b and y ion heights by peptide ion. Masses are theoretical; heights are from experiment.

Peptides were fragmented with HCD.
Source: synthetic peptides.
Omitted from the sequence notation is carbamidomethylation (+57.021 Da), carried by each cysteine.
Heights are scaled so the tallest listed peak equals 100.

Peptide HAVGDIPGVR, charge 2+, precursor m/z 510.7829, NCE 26
175.12	7	y1
209.10	84	b2
308.17	20	b3
365.19	2	b4
428.26	10	y4
442.25	1	y9^2+
480.22	18	b5
541.35	35	y5
593.30	7	b6
656.37	4	y6
713.39	45	y7
747.38	1	b8
812.46	100	y8
846.45	2	b9
883.50	44	y9

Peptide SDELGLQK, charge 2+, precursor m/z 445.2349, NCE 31
147.11	18	y1
203.07	96	b2
275.17	34	y2
279.68	1	y5^2+
332.11	41	b3
388.26	13	y3
445.28	100	y4
502.21	3	b5
558.36	58	y5
615.30	1	b6
687.40	54	y6
743.36	2	b7
802.43	20	y7

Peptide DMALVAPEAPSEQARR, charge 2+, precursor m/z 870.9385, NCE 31
175.12	14	y1
247.07	6	b2
318.11	46	b3
431.20	36	b4
457.74	25	y8^2+
530.26	16	b5
570.79	28	y10^2+
601.30	15	b6
606.31	21	y11^2+
655.84	5	y12^2+
712.39	7	y13^2+
747.90	7	y14^2+
813.43	100	y15^2+
898.43	5	b9
914.48	16	y8
1140.58	35	y10
1211.61	19	y11
1310.68	5	y12